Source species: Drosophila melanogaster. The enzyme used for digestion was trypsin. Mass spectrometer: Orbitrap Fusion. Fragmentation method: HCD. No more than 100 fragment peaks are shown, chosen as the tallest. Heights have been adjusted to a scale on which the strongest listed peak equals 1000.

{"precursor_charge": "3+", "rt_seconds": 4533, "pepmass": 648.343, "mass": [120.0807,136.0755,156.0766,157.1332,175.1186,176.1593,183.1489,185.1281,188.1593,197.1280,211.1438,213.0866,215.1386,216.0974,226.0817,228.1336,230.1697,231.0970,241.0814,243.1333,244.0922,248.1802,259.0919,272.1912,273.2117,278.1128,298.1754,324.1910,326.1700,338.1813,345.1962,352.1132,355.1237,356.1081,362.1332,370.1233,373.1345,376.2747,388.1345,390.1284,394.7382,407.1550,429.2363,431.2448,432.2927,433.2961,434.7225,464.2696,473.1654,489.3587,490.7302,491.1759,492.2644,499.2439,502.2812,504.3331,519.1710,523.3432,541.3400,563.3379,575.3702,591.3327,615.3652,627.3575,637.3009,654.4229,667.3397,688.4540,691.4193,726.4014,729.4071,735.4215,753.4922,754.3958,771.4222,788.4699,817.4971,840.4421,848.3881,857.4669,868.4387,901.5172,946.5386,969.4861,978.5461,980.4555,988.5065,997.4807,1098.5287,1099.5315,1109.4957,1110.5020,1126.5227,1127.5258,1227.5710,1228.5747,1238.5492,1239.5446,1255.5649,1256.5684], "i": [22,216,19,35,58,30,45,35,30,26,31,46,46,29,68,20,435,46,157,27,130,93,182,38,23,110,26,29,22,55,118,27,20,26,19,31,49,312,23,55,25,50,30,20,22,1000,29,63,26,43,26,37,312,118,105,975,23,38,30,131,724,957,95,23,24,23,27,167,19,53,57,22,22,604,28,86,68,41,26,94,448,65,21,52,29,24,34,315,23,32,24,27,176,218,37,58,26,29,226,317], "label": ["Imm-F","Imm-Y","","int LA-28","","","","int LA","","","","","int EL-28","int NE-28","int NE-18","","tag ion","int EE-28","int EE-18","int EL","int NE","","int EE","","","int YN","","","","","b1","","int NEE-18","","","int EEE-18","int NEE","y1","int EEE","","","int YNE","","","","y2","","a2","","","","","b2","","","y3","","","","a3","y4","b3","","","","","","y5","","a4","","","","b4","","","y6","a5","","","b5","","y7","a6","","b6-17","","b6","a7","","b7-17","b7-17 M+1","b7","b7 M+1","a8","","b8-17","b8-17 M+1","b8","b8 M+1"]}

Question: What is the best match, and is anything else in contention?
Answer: [TMT6plex]-DFVYNEEELAAGK[TMT6plex] [secure]

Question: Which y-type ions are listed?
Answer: y1, y2, y3, y4, y5, y6 and y7.

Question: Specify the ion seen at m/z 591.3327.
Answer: The ion observed at m/z 591.3327 is b3. It represents the first 3 residues (DFV), charge 1+.

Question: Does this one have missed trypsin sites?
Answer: None.

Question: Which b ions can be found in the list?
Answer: b1, b2, b3, b4, b5, b6, b7 and b8.